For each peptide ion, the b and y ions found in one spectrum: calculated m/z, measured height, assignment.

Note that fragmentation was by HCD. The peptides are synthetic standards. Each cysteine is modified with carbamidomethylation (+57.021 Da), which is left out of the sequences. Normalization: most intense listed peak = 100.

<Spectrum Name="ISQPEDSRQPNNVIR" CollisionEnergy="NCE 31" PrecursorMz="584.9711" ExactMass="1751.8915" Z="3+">
<x>175.119 201.123 356.709 542.305 599.818 664.339 712.410 712.866 776.895 820.411</x>
<intensity>3 3 1 20 6 4 3 100 8 27</intensity>
<label>"y1" "b2" "y6++" "y9++" "y10++" "y11++" "y6" "y12++" "y13++" "y14++"</label>
</Spectrum>

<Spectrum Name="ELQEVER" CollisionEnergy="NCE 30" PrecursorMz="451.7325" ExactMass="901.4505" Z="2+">
<x>175.119 243.134 304.162 330.669 371.193 387.211 403.230 532.273 660.331 773.415</x>
<intensity>34 8 55 4 2 4 53 100 72 4</intensity>
<label>"y1" "b2" "y2" "y5++" "b3" "y6++" "y3" "y4" "y5" "y6"</label>
</Spectrum>

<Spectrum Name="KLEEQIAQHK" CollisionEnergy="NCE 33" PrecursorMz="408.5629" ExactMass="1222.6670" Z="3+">
<x>147.113 242.137 242.186 284.172 298.679 314.669 371.229 412.230 427.230 483.267 491.751 500.271 548.293 596.352 628.330 724.410 741.414 853.453 982.495</x>
<intensity>14 11 12 90 3 1 17 13 1 100 2 27 2 20 15 3 2 3 1</intensity>
<label>"y1" "y4++" "b2" "y2" "y5++" "b5++" "b3" "y3" "y7++" "y4" "y8++" "b4" "y9++" "y5" "b5" "y6" "b6" "y7" "y8"</label>
</Spectrum>

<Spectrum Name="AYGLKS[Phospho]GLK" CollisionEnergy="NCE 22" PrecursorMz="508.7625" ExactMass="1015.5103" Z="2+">
<x>147.113 235.108 260.197 292.129 317.218 391.712 405.213 473.244 484.217 612.312 725.396 782.417 870.412</x>
<intensity>24 36 5 25 14 62 8 40 7 12 9 100 22</intensity>
<label>"y1" "b2" "y2" "b3" "y3" "y7++" "b4" "y8++" "y4" "y5" "y6" "y7" "b8"</label>
</Spectrum>

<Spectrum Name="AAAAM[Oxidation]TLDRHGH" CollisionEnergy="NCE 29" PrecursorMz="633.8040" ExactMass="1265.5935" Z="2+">
<x>143.081 156.077 213.098 214.119 285.156 350.157 432.191 491.730 506.258 527.248 527.759 556.269 562.767 598.285 621.285 734.369 761.350 835.417 917.451 982.452 1053.489 1054.510 1111.531 1124.527</x>
<intensity>40 100 73 80 40 20 13 33 67 73 33 33 100 33 47 40 13 67 13 27 13 33 40 7</intensity>
<label>"b2" "y1" "y2" "b3" "b4" "y3" "b5" "y8++" "y4" "y9++" "b10++" "b11++" "y10++" "y11++" "y5" "y6" "b8" "y7" "b9" "y8" "y9" "b10" "b11" "y10"</label>
</Spectrum>

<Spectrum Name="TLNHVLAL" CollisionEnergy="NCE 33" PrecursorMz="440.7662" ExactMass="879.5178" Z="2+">
<x>132.102 203.139 215.139 233.624 283.158 329.182 339.700 466.241 565.309 666.393 678.393 749.430</x>
<intensity>98 53 10 3 7 3 2 75 100 6 51 19</intensity>
<label>"y1" "y2" "b2" "b4++" "b5++" "b3" "b6++" "b4" "b5" "y6" "b6" "b7"</label>
</Spectrum>

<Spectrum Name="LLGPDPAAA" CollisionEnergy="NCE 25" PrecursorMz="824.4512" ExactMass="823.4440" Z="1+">
<x>227.175 284.197 329.182 444.209 496.277 541.262 593.329 598.283 664.366 711.367 735.404</x>
<intensity>5 4 68 2 42 27 3 100 45 10 58</intensity>
<label>"b2" "b3" "y4" "y5" "b5" "y6" "b6" "y7" "b7" "y8" "b8"</label>
</Spectrum>

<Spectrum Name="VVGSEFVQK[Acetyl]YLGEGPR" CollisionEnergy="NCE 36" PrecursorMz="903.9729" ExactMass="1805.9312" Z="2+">
<x>175.119 199.144 256.166 272.172 329.193 343.198 458.236 472.240 515.257 619.309 628.341 791.405 961.510 1089.569 1188.637 1335.706 1464.748 1551.780 1608.802</x>
<intensity>11 40 15 9 99 5 12 5 67 9 43 78 68 100 60 36 10 2 22</intensity>
<label>"y1" "b2" "b3" "y2" "y3" "b4" "y4" "b5" "y5" "b6" "y6" "y7" "y8" "y9" "y10" "y11" "y12" "y13" "y14"</label>
</Spectrum>

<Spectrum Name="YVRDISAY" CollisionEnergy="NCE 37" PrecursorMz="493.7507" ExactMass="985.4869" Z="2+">
<x>182.081 253.118 263.139 267.637 419.240 534.267 647.351 724.362 734.383 805.420 823.431</x>
<intensity>100 14 6 7 9 46 13 11 42 22 5</intensity>
<label>"y1" "y2" "b2" "b4++" "b3" "b4" "b5" "y6" "b6" "b7" "y7"</label>
</Spectrum>

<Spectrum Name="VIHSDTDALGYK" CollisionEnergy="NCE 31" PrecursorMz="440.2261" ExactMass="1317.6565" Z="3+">
<x>147.113 240.644 276.642 310.176 350.219 367.198 384.200 384.680 437.251 480.282 551.319 552.278 553.759 653.325 666.346 768.352 839.389</x>
<intensity>50 6 5 23 25 100 14 6 5 54 34 14 9 11 12 38 24</intensity>
<label>"y1" "y4++" "b5++" "y2" "b3" "y3" "y7++" "b7++" "b4" "y4" "y5" "b5" "y10++" "b6" "y6" "b7" "b8"</label>
</Spectrum>

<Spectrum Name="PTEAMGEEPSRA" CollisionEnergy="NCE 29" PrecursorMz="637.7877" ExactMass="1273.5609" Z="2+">
<x>199.108 328.150 399.187 530.228 538.737 559.283 587.249 589.261 688.326 716.292 745.348 876.388 947.425 1076.468 1177.515</x>
<intensity>41 7 15 3 2 76 9 4 41 14 27 19 17 100 48</intensity>
<label>"b2" "b3" "b4" "b5" "y10++" "y5" "b6" "y11++" "y6" "b7" "y7" "y8" "y9" "y10" "y11"</label>
</Spectrum>

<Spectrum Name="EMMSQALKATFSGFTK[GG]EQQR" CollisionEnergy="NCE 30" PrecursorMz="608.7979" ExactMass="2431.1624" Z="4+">
<x>175.119 261.090 303.178 401.712 431.236 452.236 525.770 547.950 554.281 560.279 585.644 597.797 609.323 652.010 671.331 681.020 721.855 724.700 757.373 802.417 821.421 877.963 903.464 913.481 1021.027 1050.533 1107.554 1194.586</x>
<intensity>30 18 24 27 49 58 22 12 25 97 8 37 100 17 26 86 13 51 22 63 29 14 68 26 8 9 16 12</intensity>
<label>"y1" "b2" "y2" "y5++" "y3" "y6++" "y7++" "y13+++" "y8++" "y4" "y14+++" "y9++" "y15+++" "y16+++" "y10++" "y17+++" "y11++" "y18+++" "y12++" "y5" "y13++" "y14++" "y6" "y15++" "y17++" "y7" "y8" "y9"</label>
</Spectrum>

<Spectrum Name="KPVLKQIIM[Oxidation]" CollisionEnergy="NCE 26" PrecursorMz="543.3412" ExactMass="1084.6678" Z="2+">
<x>166.053 226.155 279.137 325.223 392.221 404.276 438.307 460.818 479.294 520.280 566.402 648.375 694.461 761.459 807.545 860.527 920.629 957.580</x>
<intensity>100 15 34 14 3 12 27 64 68 7 9 16 8 21 40 26 76 82</intensity>
<label>"y1" "b2" "y2" "b3" "y3" "b7++" "b4" "b8++" "y8++" "y4" "b5" "y5" "b6" "y6" "b7" "y7" "b8" "y8"</label>
</Spectrum>

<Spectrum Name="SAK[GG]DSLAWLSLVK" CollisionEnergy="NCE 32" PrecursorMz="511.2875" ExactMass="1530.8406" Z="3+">
<x>147.113 159.076 246.181 280.194 302.140 358.682 359.265 373.234 394.201 401.214 408.753 446.297 487.241 516.241 559.381 603.273 687.393 716.357 745.461 787.394 816.498 929.582 973.474 1016.614 1131.641</x>
<intensity>18 13 20 3 1 3 12 10 2 12 2 74 1 10 100 16 4 35 93 33 57 2 10 3 2</intensity>
<label>"y1" "b2" "y2" "y5++" "b5++" "b6++" "y3" "y6++" "b7++" "b3" "y7++" "y4" "b8++" "b4" "y5" "b5" "y11++" "b6" "y6" "b7" "y7" "y8" "b8" "y9" "y10"</label>
</Spectrum>